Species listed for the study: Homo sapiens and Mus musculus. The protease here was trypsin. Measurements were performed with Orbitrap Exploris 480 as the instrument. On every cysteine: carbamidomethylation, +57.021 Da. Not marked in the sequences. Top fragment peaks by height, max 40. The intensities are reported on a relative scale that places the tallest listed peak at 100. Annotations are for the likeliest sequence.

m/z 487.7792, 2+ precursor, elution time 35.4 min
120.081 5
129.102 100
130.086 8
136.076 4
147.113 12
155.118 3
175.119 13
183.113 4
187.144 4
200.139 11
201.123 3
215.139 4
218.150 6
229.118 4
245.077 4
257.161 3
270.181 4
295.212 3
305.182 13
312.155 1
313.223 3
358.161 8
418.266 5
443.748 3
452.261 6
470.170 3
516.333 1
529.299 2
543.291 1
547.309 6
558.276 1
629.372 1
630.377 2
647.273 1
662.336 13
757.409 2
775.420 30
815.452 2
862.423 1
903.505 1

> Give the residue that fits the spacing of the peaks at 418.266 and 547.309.
The gap amounts to 129.043; the matching residue is glutamate (E) at residue mass 129.043.

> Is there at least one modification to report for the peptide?
No, none to report.

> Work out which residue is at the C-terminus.
Residue: lysine (K).

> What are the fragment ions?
[(147.11, "y1+ +K"), (218.15, "y2+ +A"), (305.18, "y3+ +S"), (418.27, "y4+ +L"), (547.31, "y5+ +E"), (662.34, "y6+ +D"), (775.42, "y7+ +L"), (452.26, "y8++ +K"), (200.14, "b2+ +AK"), (313.22, "b3+ +L"), (757.41, "b7+"), (129.10, "y1-H2O+"), (130.09, "y1-NH3+"), (201.12, "y2-NH3+"), (529.30, "y5-H2O+"), (443.75, "y8-NH3++"), (183.11, "b2-NH3+"), (295.21, "b3-H2O+"), (229.12, "internal LD"), (245.08, "internal DE"), (358.16, "internal LDE")]

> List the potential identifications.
{"AKLDELSAK": 0.99}

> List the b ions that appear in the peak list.
b2, b3 and b7.